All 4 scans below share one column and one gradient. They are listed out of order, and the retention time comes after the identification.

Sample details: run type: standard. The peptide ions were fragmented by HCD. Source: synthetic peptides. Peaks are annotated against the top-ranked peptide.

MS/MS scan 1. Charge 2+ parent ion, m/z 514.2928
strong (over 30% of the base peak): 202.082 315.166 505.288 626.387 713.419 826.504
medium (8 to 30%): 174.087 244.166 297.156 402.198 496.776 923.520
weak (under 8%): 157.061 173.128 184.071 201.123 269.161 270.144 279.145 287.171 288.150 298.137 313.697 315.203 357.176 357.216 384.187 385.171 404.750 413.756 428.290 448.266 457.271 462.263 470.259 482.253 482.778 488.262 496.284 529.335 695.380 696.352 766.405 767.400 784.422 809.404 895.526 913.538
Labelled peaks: y(2) (244.166), y(3) (315.203), y(4) (428.290), y(5) (529.335), y(6) (626.387), y(6)^2+ (313.697), y(7) (713.419), y(7)^2+ (357.216), y(8) (826.504), y(8)^2+ (413.756), y(9) (913.538), y(9)^2+ (457.271), b(2) (202.082), b(3) (315.166), b(4) (402.198), b(8) (784.422), y(8)-H2O^2+ (404.750), y(9)-H2O (895.526), y(9)-H2O^2+ (448.266), b(2)-H2O (184.071), b(3)-H2O (297.156), b(3)-NH3 (298.137), b(4)-H2O (384.187), b(4)-NH3 (385.171), b(7)-NH3 (696.352), b(8)-H2O (766.405), b(8)-NH3 (767.400), a(2) (174.087), a(3) (287.171), prec-H2O^2+ (505.288), int(SL-CO) (173.128), int(SL) (201.123)
Proposed peptide: NSLSPTIAPK
Chance of being right: 0.99
Eluted at 26.1 min

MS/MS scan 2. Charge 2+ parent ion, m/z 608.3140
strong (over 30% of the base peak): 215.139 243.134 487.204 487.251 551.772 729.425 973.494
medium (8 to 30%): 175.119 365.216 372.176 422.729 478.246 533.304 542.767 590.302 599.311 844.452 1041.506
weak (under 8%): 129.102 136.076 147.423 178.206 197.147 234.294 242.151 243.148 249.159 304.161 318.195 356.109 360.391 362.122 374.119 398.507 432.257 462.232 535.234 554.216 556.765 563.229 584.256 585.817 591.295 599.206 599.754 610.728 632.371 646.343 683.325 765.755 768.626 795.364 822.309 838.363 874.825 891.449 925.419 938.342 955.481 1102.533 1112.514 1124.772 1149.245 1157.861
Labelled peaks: y(1) (175.119), y(2) (304.161), y(3) (432.257), y(4) (533.304), y(5) (632.371), y(6) (729.425), y(6)^2+ (365.216), y(7) (844.452), y(7)^2+ (422.729), y(8) (973.494), y(8)^2+ (487.251), y(9) (1102.533), y(9)^2+ (551.772), b(2) (243.134), b(3) (372.176), b(4) (487.204), b(5) (584.256), b(6) (683.325), b(9) (1041.506), y(8)-H2O (955.481), y(8)-H2O^2+ (478.246), y(9)-H2O^2+ (542.767), a(2) (215.139), prec-H2O^2+ (599.311), int(EED-H2O) (356.109), int(EED) (374.119)
Proposed peptide: LEEDPVTKER
Chance of being right: 0.99
Eluted at 17.9 min

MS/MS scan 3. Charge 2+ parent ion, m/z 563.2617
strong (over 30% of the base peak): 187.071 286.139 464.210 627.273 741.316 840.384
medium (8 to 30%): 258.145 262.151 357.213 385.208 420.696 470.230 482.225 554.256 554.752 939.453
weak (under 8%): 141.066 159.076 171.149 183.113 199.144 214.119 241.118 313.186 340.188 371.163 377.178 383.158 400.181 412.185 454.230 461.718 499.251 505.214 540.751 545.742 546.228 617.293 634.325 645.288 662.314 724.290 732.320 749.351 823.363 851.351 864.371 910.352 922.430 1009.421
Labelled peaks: y(2) (262.151), y(3) (377.178), y(4) (464.210), y(5) (627.273), y(6) (741.316), y(6)^2+ (371.163), y(7) (840.384), y(7)^2+ (420.696), y(8) (939.453), y(8)^2+ (470.230), b(2) (187.071), b(3) (286.139), b(4) (385.208), b(5) (499.251), b(6) (662.314), b(7) (749.351), b(8) (864.371), y(6)-NH3 (724.290), y(7)-NH3 (823.363), y(7)-NH3^2+ (412.185), y(8)-NH3 (922.430), y(8)-NH3^2+ (461.718), b(5)-NH3 (482.225), b(6)-NH3 (645.288), b(7)-NH3 (732.320), a(2) (159.076), a(3) (258.145), a(4) (357.213), prec-H2O^2+ (554.256), prec-NH3^2+ (554.752), int(VV-CO) (171.149), int(VV) (199.144), int(VN) (214.119), int(VVN) (313.186)
Proposed peptide: GEVVNYSDSR
Chance of being right: 0.99
Eluted at 19.8 min

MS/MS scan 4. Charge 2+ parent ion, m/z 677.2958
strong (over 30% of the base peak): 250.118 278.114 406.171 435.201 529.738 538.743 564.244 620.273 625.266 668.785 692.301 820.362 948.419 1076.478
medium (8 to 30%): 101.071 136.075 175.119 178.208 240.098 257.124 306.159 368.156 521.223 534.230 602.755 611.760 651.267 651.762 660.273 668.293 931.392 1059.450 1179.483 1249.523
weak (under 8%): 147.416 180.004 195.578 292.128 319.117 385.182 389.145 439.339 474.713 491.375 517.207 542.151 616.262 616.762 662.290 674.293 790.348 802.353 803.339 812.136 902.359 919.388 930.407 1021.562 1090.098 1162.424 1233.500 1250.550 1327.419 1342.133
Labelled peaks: y(1) (175.119), y(2) (306.159), y(3) (435.201), y(4) (564.244), y(5) (692.301), y(6) (820.362), y(7) (948.419), y(7)^2+ (474.713), y(8) (1076.478), y(8)^2+ (538.743), y(9)^2+ (620.273), b(2) (278.114), b(3) (406.171), b(4) (534.230), b(5) (662.290), b(6) (790.348), b(7) (919.388), b(9) (1179.483), y(5)-H2O (674.293), y(6)-H2O (802.353), y(6)-NH3 (803.339), y(7)-H2O (930.407), y(7)-NH3 (931.392), y(8)-NH3 (1059.450), y(8)-H2O^2+ (529.738), y(9)-NH3^2+ (611.760), b(3)-NH3 (389.145), b(4)-NH3 (517.207), b(7)-NH3 (902.359), a(2) (250.118), prec-H2O^2+ (668.293), prec-NH3^2+ (668.785), int(QQ) (257.124), int(YQ) (292.128), int(QQQ) (385.182), immonium Q (101.071), immonium Y (136.075)
Proposed peptide: NYQQQQEEMR
Chance of being right: 0.99
Eluted at 16.5 min